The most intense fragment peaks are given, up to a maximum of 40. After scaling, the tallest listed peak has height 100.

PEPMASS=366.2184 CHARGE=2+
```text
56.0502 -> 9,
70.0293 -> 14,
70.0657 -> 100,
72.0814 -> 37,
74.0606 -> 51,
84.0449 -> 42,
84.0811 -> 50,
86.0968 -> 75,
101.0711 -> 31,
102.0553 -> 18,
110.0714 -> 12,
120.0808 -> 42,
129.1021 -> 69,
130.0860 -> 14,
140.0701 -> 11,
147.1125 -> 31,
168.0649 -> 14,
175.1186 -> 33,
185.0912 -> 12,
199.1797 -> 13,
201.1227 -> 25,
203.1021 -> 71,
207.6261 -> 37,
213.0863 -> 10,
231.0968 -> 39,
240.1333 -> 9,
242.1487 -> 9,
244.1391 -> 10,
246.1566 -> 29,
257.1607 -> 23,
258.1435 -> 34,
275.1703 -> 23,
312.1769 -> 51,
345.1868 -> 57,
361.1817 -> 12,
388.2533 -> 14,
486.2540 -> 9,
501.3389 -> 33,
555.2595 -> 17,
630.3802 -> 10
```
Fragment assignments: y1 +K at 147.1125, y6 at 630.3802, b3 +TGV at 258.1435, b5 +VE at 486.2540, y1-H2O at 129.1021, y1-NH3 at 130.0860, b3-H2O at 240.1333, a1 at 74.0606, immonium V at 72.0814, immonium E-H2O at 84.0449, immonium K-NH3 at 84.0811, immonium E at 102.0553
Call: TGVVEVK
Confidence: likely
Alternative assignments: TPSSLVK, long shot
Measured neutral mass: 730.422 Da

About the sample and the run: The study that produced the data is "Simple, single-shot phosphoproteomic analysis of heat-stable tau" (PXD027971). The study's record names Macaca mulatta and Rattus norvegicus. Protease: trypsin. MS used: Q Exactive.